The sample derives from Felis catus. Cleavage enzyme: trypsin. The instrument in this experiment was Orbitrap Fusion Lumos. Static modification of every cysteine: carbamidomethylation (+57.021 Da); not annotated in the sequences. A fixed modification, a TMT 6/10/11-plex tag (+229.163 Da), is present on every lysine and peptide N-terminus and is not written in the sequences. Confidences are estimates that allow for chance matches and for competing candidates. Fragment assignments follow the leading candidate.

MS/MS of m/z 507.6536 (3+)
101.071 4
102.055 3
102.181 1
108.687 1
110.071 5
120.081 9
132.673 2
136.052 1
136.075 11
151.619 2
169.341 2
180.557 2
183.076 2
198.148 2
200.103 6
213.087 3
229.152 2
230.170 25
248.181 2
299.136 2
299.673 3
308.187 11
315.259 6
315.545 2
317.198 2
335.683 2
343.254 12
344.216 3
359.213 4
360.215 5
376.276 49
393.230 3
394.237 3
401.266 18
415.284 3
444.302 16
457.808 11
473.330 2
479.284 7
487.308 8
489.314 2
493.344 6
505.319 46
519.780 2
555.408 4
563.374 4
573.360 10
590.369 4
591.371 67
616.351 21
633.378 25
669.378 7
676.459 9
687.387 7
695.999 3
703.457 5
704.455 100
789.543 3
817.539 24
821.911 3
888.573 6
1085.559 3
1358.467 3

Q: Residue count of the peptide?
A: 9 residues in total.

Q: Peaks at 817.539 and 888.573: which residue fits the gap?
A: A residue mass of 71.037, that of alanine (A), matches the observed gap of 71.034.

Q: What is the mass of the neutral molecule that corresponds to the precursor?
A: 1519.939 Da = 3 × (m/z − 1.00728).

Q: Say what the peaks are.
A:
  376.276 y1 +K
  505.319 y2 +E
  633.378 y3 +Q
  343.254 b1 +I
  444.302 b2 +T
  591.371 b3 +F
  704.455 b4 +L
  817.539 b5 +I
  888.573 b6 +A
  487.308 y2-H2O
  616.351 y3-NH3
  308.187 y3-H2O 2+
  687.387 y4-NH3
  573.360 b3-H2O
  315.259 a1
  563.374 a3
  676.459 a4
  789.543 a5
  200.103 internal AQ
  101.071 imm(Q)
  102.055 imm(E)
  120.081 imm(F)
  230.170 whole tag

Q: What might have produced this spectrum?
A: ITFLIAQEK
P(correct): 99%

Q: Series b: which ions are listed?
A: b1, b2, b3, b4, b5 and b6.

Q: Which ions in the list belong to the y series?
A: y1, y2 and y3.

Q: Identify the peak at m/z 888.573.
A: m/z 888.573 is due to b6, that is, the first 6 residues (ITFLIA), charge 1+.

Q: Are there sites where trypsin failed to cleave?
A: No.